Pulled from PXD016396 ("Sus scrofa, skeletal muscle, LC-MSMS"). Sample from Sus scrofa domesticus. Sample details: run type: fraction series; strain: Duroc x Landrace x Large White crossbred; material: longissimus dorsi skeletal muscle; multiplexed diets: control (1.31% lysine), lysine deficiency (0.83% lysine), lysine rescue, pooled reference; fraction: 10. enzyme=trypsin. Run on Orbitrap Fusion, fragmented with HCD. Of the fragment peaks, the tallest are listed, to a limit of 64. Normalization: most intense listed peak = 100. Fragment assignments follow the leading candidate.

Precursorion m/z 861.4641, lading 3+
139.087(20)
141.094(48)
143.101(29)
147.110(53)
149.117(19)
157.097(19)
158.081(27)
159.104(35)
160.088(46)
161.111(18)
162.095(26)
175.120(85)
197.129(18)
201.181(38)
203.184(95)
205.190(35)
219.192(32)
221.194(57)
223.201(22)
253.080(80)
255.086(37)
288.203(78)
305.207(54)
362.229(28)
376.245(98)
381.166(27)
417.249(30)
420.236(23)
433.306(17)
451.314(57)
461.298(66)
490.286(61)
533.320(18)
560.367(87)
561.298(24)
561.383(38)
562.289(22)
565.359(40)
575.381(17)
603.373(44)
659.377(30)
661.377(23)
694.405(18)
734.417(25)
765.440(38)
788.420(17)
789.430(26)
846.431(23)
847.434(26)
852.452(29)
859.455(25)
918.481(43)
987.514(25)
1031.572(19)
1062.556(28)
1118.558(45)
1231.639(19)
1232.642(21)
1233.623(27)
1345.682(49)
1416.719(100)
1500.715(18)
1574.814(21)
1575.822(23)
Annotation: 451.314 y1 +K(+304.21), 565.359 y3 +GG, 694.405 y4 +E, 765.440 y5 +A, 420.236 b1 +(+304.21)-N(+0.98), 533.320 b2 +L, 661.377 b3 +Q, 789.430 b4 +Q, 918.481 b5 +E, 1031.572 b6 +I, 1233.623 b8 +SD, 433.306 y1-H2O
Call: (+304.21)-N(+0.98)LQQEISDLTEQIAEGGK(+304.21)
Match probability: 90%
Modified residues: an iTRAQ 8-plex tag on the N-terminus, deamidation on N1 and an iTRAQ 8-plex tag on K18
Molecular formula: C96[13C]14H184N28[15N]2O40
Share of listed intensity explained: 15%
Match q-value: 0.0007
Precursor neutral mass: 2581.370 Da
Order taken from the database: S7-D8, L9-I13